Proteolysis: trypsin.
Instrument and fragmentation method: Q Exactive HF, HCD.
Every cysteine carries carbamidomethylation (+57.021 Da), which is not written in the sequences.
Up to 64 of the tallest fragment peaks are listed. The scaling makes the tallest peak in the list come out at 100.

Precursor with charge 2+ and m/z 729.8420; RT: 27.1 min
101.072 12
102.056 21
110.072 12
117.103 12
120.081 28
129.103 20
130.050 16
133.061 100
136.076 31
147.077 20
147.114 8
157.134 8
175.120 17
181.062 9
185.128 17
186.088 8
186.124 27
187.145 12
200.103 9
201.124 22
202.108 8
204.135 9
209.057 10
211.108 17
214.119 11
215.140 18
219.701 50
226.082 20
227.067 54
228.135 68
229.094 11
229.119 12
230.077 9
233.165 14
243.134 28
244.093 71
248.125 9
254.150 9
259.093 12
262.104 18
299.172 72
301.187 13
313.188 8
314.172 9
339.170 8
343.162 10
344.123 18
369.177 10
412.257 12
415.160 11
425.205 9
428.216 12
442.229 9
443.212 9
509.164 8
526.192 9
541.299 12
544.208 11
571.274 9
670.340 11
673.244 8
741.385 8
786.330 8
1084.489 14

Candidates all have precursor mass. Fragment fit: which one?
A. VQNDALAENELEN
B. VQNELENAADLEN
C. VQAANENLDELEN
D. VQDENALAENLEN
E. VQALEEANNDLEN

Result: E, VQALEEANNDLEN.

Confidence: firm
What each peak is:
  101.07 imm. Q
  102.06 imm. E
  133.06 y1
  211.11 b2-NH3
  228.14 b2
  244.09 y2-H2O
  262.10 y2
  299.17 b3
  313.19 QAL internal
  314.17 ALE internal
  343.16 NDL internal
  344.12 NND internal
  412.26 b4
  415.16 ANND internal
  442.23 QALE internal
  443.21 ALEE internal
  541.30 b5
  670.34 b6
  741.39 b7
  1084.49 b10